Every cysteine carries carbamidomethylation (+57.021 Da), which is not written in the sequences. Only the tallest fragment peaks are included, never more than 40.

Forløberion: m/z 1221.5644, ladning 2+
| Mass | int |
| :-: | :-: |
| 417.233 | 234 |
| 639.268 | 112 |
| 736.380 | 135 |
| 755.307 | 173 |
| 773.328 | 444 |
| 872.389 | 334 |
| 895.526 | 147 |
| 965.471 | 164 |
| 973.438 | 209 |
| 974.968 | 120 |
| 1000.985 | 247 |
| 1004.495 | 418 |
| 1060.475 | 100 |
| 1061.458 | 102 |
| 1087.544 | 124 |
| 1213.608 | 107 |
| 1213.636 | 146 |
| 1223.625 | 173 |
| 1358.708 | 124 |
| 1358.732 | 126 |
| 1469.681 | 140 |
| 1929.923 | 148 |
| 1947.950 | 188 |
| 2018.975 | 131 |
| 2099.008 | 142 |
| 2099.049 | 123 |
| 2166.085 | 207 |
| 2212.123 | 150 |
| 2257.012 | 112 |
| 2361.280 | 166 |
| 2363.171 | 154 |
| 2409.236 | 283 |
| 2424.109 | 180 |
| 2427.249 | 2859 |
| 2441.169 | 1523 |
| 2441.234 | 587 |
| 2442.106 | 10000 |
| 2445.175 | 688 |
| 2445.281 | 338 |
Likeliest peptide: AGGMGDQGVVTSPDAFSQ(+0.98)FWNAAK (50%); alternatively AGGMGDQGVVTSPDAFSQFWNAAK as its M+1 isotope (30%)
The 1 Da shift has two readings: isotope or deamidation.
Observed mass: 2441.114 Da
Peak labels (best match): 736.380 [y6]; 755.307 [b9-H2O]; 773.328 [b9]; 872.389 [b10]; 973.438 [b11]; 1060.475 [b12]; 1469.681 [y13]; 2257.012 [y21]; 2442.106 [prec]

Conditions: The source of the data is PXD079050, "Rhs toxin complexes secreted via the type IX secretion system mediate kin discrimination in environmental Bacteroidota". Organism: Chryseobacterium nematophagum. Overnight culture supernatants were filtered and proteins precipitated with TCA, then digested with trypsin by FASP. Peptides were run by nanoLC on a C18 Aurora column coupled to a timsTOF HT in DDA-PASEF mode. Sample conditions: material: culture supernatant (secreted proteins); genotype: wild type; time: overnight culture; extract: TCA precipitation. Digest: trypsin. Run on timsTOF HT.